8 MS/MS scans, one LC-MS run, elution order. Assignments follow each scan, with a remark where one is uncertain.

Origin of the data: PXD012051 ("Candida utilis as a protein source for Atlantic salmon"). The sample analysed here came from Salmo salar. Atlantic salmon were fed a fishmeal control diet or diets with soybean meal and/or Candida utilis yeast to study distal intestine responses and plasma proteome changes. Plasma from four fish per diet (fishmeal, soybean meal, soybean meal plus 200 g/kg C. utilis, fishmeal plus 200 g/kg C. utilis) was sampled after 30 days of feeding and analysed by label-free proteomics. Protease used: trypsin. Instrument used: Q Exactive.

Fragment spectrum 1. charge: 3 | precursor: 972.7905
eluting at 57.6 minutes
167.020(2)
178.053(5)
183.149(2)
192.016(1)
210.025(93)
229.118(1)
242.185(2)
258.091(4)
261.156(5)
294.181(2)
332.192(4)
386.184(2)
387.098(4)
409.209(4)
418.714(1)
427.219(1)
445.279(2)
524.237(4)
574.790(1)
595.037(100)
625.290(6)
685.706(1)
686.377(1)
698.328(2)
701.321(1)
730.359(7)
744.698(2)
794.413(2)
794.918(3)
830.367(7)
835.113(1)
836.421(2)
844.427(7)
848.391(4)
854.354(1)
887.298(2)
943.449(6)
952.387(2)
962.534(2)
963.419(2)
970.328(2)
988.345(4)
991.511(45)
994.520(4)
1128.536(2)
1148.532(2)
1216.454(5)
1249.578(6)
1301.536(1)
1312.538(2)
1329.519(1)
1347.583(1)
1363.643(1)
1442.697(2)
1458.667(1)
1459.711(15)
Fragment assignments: 261.16 = y2 +NK | 332.19 = y3 +A | 445.28 = y4 +I | 848.39 = y7 +C[Carbamidomethyl]QD | 963.42 = y8 +D | 1148.53 = y10 +GK | 1249.58 = y11 +T | 625.29 = y11++ | 1459.71 = y13 +PI | 730.36 = y13++ | 794.41 = y14++ +K | 387.10 = b3 +C[Carbamidomethyl]Q[Ammonia-loss]D | 887.30 = b7 | 988.35 = b8 +T | 1216.45 = b10 +VE | 1329.52 = b11 +I | 830.37 = y7-H2O | 1442.70 = y13-NH3 | 970.33 = b8-H2O | 1301.54 = a11 | 1458.67 = precursor++ | 386.18 = internal PC[Carbamidomethyl]K | 701.32 = internal PC[Carbamidomethyl]KDTV | 794.92 = y14++ 13C
What it could be:
1) C[Carbamidomethyl]Q[Ammonia-loss]DPC[Carbamidomethyl]KDTVEIKPITGKDC[Carbamidomethyl]QDIANK [70%]

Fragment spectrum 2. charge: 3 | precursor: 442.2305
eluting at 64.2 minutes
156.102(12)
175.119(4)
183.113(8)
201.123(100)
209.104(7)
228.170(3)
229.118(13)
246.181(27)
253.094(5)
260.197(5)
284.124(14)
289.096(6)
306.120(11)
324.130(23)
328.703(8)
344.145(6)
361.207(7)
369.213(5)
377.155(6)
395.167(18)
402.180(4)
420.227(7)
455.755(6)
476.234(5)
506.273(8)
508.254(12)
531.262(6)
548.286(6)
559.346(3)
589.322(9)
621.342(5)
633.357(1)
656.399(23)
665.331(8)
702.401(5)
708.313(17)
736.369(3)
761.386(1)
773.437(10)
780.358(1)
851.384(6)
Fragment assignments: 246.18 = y2 +VK | 361.21 = y3 +D | 476.23 = y4 +N[Deamidated] | 589.32 = y5 +L | 702.40 = y6 +I | 773.44 = y7 +A | 455.76 = y8++ +H | 229.12 = b2 +DI | 736.37 = b7 | 228.17 = y2-H2O | 201.12 = a2 | 209.10 = internal HA | 253.09 = internal DH | 324.13 = internal ADH | 344.15 = internal LN[Deamidated]D | 395.17 = internal ADHA
What it could be:
1) DIADHAILN[Deamidated]DVK [99%]

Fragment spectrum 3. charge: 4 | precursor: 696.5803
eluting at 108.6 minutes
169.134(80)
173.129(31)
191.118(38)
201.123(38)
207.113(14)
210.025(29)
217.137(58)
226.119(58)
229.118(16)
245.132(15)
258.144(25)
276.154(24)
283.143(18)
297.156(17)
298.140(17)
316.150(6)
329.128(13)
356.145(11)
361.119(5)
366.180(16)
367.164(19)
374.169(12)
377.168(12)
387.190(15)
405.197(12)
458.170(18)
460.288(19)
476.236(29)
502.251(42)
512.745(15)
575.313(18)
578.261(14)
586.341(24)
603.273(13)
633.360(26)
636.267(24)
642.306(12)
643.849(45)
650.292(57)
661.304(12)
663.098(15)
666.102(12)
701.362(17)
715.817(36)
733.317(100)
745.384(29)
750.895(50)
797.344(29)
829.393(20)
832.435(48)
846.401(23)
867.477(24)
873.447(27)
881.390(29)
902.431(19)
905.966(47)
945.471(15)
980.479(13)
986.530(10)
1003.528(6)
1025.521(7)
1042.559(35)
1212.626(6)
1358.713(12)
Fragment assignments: 276.15 = y2 +EK | 405.20 = y3 +E | 502.25 = y4 +P | 650.29 = b11++ | 715.82 = b12++ +M | 797.34 = b13++ +Y | 258.14 = y2-H2O | 387.19 = y3-H2O
What it could be:
1) MRSEGLMLHEDMYLSLMELPEEK isolated at M+2 [85%]

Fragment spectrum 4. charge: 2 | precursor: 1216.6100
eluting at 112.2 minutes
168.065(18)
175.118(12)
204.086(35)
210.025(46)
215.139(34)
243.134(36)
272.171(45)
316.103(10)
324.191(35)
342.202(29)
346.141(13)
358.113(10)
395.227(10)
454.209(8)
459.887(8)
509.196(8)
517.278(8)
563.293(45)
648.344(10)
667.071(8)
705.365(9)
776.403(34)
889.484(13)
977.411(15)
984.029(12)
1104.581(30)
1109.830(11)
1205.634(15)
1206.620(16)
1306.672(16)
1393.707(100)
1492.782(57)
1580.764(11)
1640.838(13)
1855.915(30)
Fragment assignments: 175.12 = y1 +R | 272.17 = y2 +P | 563.29 = y4 +YQ | 776.40 = y6 +NV | 889.48 = y7 +L | 1104.58 = y9 +NT | 1205.63 = y10 +T | 1306.67 = y11 +T | 1393.71 = y12 +S | 1492.78 = y13 +V | 1855.92 = y16 +DTF | 243.13 = b2 +EI | 342.20 = b3 +V | 324.19 = b3-H2O | 395.23 = b4-H2O | 215.14 = a2
What it could be:
1) EIVAYDTFVSTTNTLNVYQPR isolated at M+1 [99%]

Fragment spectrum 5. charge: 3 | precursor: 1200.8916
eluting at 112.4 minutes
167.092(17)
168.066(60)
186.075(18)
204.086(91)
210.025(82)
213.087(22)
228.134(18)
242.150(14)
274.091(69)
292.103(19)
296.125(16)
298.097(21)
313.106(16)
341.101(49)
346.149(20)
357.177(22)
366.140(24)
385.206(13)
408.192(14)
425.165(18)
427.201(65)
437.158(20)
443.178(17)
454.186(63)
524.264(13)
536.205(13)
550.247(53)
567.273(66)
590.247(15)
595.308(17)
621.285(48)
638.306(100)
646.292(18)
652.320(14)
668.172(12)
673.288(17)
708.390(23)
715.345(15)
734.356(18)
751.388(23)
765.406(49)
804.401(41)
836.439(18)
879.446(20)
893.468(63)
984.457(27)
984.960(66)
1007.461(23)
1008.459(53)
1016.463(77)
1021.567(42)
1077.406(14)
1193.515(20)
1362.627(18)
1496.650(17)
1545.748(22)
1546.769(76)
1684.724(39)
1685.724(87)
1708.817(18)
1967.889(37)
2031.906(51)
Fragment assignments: 408.19 = y3 +C[Carbamidomethyl]TK | 804.40 = y7 | 2031.91 = y18 | 1016.46 = y18++ | 341.10 = b2 +[Carbamyl]-HC[Carbamidomethyl] | 454.19 = b3 +I | 567.27 = b4 +L | 638.31 = b5 +A | 751.39 = b6 +I | 879.45 = b7 +Q | 984.46 = y18-CH4SO++ | 1007.46 = y18-H2O++ | 313.11 = a2 | 443.18 = internal PDTE | 590.25 = internal PDTEF
What it could be:
1) [Carbamyl]-HC[Carbamidomethyl]ILAIQPDTEFTPPELDASSFHM[Oxidation]GPELC[Carbamidomethyl]TK [35%]

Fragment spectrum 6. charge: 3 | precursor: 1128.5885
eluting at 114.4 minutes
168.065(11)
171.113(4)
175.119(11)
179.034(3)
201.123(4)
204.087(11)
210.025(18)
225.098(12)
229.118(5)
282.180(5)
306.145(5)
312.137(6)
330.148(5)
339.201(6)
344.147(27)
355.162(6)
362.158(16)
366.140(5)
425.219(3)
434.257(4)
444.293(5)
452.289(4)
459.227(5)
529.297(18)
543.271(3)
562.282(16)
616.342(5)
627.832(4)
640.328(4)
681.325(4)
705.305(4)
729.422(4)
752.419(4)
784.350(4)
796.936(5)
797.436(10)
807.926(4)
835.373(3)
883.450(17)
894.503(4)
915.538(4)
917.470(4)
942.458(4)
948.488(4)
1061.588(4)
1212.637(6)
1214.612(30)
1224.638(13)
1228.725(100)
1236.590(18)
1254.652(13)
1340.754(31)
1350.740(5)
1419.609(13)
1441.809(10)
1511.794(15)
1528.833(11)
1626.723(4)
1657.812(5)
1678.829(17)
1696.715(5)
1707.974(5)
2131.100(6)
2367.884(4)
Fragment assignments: 529.30 = y5 | 1236.59 = y11 | 1678.83 = y15 | 1350.74 = y26++ | 1511.79 = y29++ +PPQ | 225.10 = b2 +SH | 362.16 = b3 +H | 1254.65 = b12 | 627.83 = b12++ | 796.94 = b16++ | 640.33 = y6-NH3 | 344.15 = b3-H2O | 562.28 = b11-H2O++ | 2131.10 = b21-NH3 | 282.18 = internal LPA | 312.14 = internal PMT-H2O | 330.15 = internal PMT | 339.20 = internal PALG | 452.29 = internal PALGL
What it could be:
1) SHHPPQGTVTVLPALGLPMTLPSFPEQPVGEK plus a sodium ion in place of a proton (+21.982 Da), site not determined [40%]

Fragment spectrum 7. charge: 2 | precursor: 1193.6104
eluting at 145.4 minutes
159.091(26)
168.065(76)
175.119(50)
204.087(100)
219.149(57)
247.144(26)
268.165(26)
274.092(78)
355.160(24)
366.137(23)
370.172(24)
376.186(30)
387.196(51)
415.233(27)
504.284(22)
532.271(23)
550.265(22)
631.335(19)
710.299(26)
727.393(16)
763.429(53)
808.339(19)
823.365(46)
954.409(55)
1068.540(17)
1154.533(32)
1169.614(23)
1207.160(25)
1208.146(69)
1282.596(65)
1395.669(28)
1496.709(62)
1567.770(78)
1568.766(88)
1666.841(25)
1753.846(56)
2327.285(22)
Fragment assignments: 175.12 = y1 +R | 387.20 = y3 +PD | 550.27 = y4 +Y | 710.30 = y5 +C[Carbamidomethyl] | 823.37 = y6 +L | 954.41 = y7 +M | 1154.53 = y9 +SL | 1282.60 = y10 +Q | 1395.67 = y11 +L | 1496.71 = y12 +T | 1567.77 = y13 +A | 1666.84 = y14 +V | 1753.85 = y15 +S | 247.14 = b2 +VF | 532.27 = b5 +LDG | 631.34 = b6 +V | 370.17 = y3-NH3 | 219.15 = a2 | 376.19 = internal FLD | 1568.77 = y13 13C
What it could be:
1) VFLDGVSVATLQSLMLC[Carbamidomethyl]YPDR isolated at M+2 [99%]

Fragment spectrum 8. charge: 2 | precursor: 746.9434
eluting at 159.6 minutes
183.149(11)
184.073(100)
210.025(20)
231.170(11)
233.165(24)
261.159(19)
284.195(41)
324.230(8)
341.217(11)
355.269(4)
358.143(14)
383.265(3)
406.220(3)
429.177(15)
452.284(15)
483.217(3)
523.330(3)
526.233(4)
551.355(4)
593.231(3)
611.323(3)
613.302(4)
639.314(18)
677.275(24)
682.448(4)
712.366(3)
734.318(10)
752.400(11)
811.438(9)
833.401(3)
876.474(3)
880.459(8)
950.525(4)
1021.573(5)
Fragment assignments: 231.17 = y2 +VL | 682.45 = y6 | 284.20 = b3 +LAV | 383.27 = b4 +V | 811.44 = b8 | 1021.57 = b10 +PL | 341.22 = y3-H2O | 355.27 = a4
What it could be:
1) LAVVPEMAPLLQVL [90%]